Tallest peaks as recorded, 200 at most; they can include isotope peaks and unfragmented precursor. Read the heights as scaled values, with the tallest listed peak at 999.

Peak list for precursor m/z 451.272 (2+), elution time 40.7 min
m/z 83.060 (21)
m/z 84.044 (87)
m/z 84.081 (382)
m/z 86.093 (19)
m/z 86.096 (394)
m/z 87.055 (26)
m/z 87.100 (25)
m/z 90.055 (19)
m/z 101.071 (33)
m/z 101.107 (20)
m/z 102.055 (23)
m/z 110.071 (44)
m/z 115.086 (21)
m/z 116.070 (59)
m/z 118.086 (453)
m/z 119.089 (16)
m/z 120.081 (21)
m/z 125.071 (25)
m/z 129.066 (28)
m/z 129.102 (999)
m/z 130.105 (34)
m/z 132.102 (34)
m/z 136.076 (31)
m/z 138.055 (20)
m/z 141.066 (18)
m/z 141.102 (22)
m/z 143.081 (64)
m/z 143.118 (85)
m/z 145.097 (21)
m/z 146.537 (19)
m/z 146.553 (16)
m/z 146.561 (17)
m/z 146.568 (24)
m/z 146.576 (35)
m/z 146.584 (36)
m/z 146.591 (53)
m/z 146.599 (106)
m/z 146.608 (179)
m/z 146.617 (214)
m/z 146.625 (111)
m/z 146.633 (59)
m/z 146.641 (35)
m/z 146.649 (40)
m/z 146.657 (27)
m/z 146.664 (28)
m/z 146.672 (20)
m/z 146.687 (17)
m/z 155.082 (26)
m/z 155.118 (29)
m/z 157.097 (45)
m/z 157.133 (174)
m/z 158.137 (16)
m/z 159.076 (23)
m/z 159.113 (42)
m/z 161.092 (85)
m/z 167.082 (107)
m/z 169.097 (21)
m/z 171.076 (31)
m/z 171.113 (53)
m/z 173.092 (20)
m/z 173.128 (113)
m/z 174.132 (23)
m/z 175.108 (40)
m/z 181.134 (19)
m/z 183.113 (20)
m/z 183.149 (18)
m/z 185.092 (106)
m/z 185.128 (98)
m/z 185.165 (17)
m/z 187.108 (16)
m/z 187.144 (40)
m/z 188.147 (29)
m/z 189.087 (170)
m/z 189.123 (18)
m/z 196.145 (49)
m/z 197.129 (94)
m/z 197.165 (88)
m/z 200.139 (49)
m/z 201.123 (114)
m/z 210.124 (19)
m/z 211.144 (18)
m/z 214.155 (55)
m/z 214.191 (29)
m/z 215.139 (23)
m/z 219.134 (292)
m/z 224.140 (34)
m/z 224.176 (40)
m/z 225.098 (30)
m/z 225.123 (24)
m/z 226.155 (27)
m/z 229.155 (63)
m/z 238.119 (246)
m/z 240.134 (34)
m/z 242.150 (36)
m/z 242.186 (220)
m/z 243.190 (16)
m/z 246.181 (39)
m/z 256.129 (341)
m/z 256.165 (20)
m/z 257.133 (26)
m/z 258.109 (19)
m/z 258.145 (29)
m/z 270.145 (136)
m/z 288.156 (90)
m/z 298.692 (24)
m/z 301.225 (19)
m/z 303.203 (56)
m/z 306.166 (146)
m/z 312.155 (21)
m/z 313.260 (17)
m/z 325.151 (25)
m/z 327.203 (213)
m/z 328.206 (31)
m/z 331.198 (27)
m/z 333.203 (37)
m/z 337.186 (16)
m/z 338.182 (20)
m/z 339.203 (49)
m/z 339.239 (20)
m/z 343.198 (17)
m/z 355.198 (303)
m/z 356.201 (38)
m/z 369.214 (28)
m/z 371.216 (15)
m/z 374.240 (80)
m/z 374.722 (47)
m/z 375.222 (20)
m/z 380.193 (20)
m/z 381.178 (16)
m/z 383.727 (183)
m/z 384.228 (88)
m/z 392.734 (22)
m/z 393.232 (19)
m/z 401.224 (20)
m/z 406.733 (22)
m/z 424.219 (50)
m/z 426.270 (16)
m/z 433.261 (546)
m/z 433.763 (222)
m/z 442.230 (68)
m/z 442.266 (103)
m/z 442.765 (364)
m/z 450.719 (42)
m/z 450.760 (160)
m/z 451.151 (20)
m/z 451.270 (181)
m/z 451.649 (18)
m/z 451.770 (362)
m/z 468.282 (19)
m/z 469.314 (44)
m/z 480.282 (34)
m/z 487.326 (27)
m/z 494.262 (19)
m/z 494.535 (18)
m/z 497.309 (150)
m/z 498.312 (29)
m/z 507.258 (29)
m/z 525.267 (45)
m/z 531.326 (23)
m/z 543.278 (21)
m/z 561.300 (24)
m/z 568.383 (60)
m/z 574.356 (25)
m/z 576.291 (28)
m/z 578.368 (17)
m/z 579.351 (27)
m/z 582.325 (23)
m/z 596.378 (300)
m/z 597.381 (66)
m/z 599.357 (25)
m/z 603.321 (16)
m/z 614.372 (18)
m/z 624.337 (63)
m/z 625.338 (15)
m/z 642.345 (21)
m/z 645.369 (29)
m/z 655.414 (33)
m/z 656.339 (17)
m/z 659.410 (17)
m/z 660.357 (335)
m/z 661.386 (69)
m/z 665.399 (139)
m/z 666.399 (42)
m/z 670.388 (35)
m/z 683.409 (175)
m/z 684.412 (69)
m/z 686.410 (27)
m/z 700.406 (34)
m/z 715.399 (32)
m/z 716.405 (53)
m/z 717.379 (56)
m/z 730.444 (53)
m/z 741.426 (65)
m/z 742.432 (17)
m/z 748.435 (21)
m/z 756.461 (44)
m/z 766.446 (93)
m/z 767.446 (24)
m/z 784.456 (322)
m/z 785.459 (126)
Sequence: KIPSAVSTV
Confidence in the match: 0.99
Modified residues: none; Theoretical neutral mass: 900.5280 Da; Explained intensity: 42%; Species: Homo sapiens; Stretches of unproven order: K1-I2
Peaks accounted for: imm. K-NH3 = 84.08; imm. L/I = 86.10; imm. L/I isotope = 87.10; a1 = 101.11; y1 = 118.09; y1 isotope = 119.09; y2-H2O = 201.12; a2 = 214.19; y2 = 219.13; b2-H2O = 224.18; internal PSA-H2O = 238.12; internal SAV-H2O = 240.13; b2 = 242.19; b2 isotope = 243.19; internal PSA = 256.13; internal PSA isotope = 257.13; internal SAV = 258.15; y3-H2O = 288.16; b6++ = 298.69; y3 = 306.17; b7-H2O++ = 333.20; b3 = 339.24; internal PSAV = 355.20; internal PSAV isotope = 356.20; internal IPSA = 369.21; b8-H2O++ = 383.73; b8-H2O++ isotope = 384.23; b8++ = 392.73; b8++ isotope = 393.23; b4 = 426.27; internal PSAVS = 442.23; precursor-H2O++ = 442.27; precursor++ = 451.27; a5 = 469.31; b5-NH3 = 480.28; b5 = 497.31; b5 isotope = 498.31; internal PSAVST = 543.28; a6 = 568.38; b6-H2O = 578.37; b6-NH3 = 579.35; b6 = 596.38; b6 isotope = 597.38; y7-H2O = 642.35; a7 = 655.41; y7 = 660.36; b7-H2O = 665.40; b7-H2O isotope = 666.40; b7 = 683.41; b7 isotope = 684.41; a8 = 756.46; b8-H2O = 766.45; b8-H2O isotope = 767.45; b8 = 784.46; b8 isotope = 785.46

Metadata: The sample is from Homo sapiens. Recorded for this sample: run type: fraction series; strain: SK-N-MC expressing HLA-A*02:01; material: cells; health: Ewing sarcoma; treatment: interferon gamma; dose: 100 IU/mL; time: 24 h; extract: HLA class I peptides (bb7.2 immunoprecipitation); fraction: 4. Peptides analyzed as is, no protease digest. Setup: Orbitrap Fusion, HCD.